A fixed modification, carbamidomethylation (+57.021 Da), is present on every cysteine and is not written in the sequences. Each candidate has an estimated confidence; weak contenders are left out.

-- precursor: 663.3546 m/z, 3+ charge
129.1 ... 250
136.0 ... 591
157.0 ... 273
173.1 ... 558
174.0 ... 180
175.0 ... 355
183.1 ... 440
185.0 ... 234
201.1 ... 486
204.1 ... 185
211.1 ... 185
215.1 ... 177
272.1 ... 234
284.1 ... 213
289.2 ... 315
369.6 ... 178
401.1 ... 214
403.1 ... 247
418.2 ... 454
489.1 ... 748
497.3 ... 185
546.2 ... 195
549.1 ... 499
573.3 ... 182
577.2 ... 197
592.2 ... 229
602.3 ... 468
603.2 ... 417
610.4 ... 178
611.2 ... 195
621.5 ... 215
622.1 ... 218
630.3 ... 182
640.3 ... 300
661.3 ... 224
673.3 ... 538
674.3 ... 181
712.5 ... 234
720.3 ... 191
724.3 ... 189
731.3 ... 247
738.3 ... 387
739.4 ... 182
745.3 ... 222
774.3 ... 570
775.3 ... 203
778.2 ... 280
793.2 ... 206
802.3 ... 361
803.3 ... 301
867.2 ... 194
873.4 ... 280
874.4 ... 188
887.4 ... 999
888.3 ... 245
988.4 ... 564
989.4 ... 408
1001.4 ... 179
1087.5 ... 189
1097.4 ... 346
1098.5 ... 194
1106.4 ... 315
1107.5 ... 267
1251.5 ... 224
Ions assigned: Y immonium at 136.0; y1-H2O at 157.0; y1 at 175.0; y2-NH3 at 272.1; b3-NH3 at 284.1; y2 at 289.2; b7++ at 369.6; y3-NH3 at 401.1; y3 at 418.2; y4 at 489.1; b5 at 497.3; y5 at 602.3; b6 at 610.4; y6 at 673.3; y6 isotope at 674.3; b7-H2O at 720.3; b7 at 738.3; b7 isotope at 739.4; y7 at 802.3; y8 at 873.4; y8 isotope at 874.4; y9 at 988.4; y9 isotope at 989.4; y10 at 1087.5
Putative peptide: TKAPVIQYVDAEALAENR, 99%
Modified residues: none | Formula: C87H142N24O29 | Monoisotopic mass: 1987.0375 Da | Error: +2.3 ppm | Bond coverage: 13 of 17 | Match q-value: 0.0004 | Protein's organism: Trichodesmium erythraeum | Measured neutral mass: 1987.042 Da | Residues the ladder does not order: T1-V5

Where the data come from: The sample material stems from Trichodesmium erythraeum IMS101. Sample conditions: strain: IMS101. The digestion used trypsin. Instrument: Orbitrap Fusion. Fragment masses are of low resolution, good to about 0.5 m/z.